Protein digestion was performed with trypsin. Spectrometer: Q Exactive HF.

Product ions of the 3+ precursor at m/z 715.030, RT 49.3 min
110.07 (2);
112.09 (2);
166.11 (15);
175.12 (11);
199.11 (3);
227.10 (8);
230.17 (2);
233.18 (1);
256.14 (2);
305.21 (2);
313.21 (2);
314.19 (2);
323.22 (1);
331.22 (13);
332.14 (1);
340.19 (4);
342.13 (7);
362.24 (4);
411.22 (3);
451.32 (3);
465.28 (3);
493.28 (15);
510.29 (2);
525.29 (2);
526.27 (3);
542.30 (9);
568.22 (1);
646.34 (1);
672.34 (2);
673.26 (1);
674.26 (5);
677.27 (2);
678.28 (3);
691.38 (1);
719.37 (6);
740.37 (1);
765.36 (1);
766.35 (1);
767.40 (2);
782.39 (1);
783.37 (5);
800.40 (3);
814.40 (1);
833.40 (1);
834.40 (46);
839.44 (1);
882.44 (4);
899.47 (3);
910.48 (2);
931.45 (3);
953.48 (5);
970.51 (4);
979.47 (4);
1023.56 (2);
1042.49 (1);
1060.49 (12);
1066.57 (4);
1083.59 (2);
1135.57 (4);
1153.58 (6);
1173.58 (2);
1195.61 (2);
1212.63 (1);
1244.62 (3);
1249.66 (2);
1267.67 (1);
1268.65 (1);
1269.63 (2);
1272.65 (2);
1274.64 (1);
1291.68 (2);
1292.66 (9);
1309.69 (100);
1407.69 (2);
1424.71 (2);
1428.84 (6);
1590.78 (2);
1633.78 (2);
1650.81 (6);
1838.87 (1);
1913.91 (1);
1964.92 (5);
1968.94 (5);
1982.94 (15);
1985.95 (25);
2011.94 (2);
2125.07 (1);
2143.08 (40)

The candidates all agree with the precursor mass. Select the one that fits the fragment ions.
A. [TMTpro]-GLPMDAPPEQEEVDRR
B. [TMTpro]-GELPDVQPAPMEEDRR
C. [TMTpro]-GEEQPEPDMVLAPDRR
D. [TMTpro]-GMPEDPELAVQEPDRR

D. b and y ions matched: 9 for A, 5 for B, 5 for C and 21 for D.

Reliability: 99%
Labelled peaks:
y1: 175.12
y2: 331.22
y2 2+: 166.11
y5: 672.34
y6: 800.40
y7: 899.47
y8: 970.51
y9: 1083.59
y9 2+: 542.30
y10: 1212.63
y11: 1309.69
y12: 1424.71
y14: 1650.81
b1: 362.24
b2: 493.28
b4: 719.37
b5: 834.40
b6: 931.45
b7: 1060.49
b8: 1173.58
b9: 1244.62
y2-H2O: 313.21
y2-NH3: 314.19
y4-H2O: 525.29
y4-NH3: 526.27
y6-H2O: 782.39
y6-NH3: 783.37
y7-NH3: 882.44
y8-NH3: 953.48
y9-NH3: 1066.57
y10-NH3: 1195.61
y11-H2O: 1291.68
y11-NH3: 1292.66
y11-H2O 2+: 646.34
y12-NH3: 1407.69
y14-NH3: 1633.78
b7-H2O: 1042.49
a2: 465.28
a4: 691.38
p: 2143.08
PE-CO internal: 199.11
PE internal: 227.10
PEL internal: 340.19
PED internal: 342.13
PELA internal: 411.22
PELAV internal: 510.29
PEDPE internal: 568.22
immonium R-NH3: 112.09
tag ion: 305.21